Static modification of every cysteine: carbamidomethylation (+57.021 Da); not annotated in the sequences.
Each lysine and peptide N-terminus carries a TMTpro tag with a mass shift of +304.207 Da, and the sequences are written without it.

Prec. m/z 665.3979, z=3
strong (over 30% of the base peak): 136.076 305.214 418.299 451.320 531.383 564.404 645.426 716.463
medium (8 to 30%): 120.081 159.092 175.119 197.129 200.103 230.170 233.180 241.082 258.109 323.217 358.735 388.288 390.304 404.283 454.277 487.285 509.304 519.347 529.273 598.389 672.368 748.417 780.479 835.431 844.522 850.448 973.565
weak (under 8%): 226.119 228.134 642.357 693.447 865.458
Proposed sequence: ILNAQELQSEIK
Certainty: confident
Share of listed intensity explained: 61%
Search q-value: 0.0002
Source protein: Tryptophan 2,3-dioxygenase (Tdo2, P21643)
Residues: 51-62
Measured neutral mass: 1993.172 Da
Assignments: 200.103 (AQ internal), 228.134 (LN internal), 258.109 (QE internal), 305.214 (tag ion), 390.304 (a(1)), 418.299 (b(1)), 451.320 (y(1)), 531.383 (b(2)), 564.404 (y(2)), 645.426 (b(3)), 693.447 (y(3)), 716.463 (b(4)), 780.479 (y(4)), 844.522 (b(5)), 973.565 (b(6))

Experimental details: Taxon: Rattus norvegicus. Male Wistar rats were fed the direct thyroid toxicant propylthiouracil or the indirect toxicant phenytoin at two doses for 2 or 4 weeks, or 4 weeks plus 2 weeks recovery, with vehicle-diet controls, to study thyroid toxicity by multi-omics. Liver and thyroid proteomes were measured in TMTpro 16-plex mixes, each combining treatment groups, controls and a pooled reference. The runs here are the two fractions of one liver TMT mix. Recorded for this sample: strain: Wistar (RjHan:WI), male; material: liver; fraction: 1. The digestion used trypsin. Tandem mass spectra were obtained on Q Exactive HF by means of HCD fragmentation.